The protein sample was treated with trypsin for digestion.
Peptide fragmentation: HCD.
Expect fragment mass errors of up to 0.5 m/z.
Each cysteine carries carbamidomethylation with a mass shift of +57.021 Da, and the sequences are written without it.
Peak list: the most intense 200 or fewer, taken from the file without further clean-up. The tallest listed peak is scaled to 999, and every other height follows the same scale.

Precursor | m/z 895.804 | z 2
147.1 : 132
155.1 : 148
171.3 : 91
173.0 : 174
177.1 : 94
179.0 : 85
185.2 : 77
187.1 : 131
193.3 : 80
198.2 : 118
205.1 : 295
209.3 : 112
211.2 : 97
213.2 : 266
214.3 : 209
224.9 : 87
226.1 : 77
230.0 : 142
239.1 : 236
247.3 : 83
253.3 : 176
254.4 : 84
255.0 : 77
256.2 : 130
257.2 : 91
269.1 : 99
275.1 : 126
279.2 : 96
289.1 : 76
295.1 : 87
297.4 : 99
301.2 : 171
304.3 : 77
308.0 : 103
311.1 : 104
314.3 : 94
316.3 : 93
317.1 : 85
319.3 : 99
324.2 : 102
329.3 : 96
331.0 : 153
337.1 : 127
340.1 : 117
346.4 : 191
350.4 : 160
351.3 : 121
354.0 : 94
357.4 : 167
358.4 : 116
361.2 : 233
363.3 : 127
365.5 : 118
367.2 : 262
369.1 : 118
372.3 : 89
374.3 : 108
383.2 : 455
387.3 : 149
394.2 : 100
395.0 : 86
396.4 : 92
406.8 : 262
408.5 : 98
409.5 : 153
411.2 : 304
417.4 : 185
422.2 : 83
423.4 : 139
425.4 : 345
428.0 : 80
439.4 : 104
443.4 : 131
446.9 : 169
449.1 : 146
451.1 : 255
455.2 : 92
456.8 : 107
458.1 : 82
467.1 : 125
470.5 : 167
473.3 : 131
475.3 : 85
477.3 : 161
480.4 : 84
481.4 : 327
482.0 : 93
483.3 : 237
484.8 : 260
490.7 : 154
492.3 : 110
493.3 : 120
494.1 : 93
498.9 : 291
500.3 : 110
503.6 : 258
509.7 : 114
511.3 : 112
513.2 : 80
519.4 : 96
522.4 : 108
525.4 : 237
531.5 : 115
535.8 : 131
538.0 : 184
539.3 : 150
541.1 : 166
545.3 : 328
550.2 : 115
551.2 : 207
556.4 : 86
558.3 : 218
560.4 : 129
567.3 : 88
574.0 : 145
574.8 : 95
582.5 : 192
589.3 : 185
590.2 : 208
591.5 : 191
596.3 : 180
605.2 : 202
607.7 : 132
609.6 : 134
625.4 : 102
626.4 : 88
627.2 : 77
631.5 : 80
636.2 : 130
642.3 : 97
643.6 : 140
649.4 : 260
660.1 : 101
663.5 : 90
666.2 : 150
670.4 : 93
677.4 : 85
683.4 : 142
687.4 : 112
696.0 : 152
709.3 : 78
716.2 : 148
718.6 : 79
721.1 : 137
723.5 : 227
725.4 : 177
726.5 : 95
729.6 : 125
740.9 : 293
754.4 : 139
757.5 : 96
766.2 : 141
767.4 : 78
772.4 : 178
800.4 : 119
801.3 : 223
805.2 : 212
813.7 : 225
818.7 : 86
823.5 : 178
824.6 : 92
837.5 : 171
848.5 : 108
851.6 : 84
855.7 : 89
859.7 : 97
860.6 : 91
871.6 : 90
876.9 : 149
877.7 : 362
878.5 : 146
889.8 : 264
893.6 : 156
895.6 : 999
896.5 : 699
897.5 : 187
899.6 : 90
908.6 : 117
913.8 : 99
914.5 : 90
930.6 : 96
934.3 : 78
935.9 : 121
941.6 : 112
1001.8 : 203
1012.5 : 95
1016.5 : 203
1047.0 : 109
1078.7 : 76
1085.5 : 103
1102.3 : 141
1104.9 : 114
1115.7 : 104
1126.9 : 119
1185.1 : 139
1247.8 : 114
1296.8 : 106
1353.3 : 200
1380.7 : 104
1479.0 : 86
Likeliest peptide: no peptide assigned
Observed mass: 1789.593 Da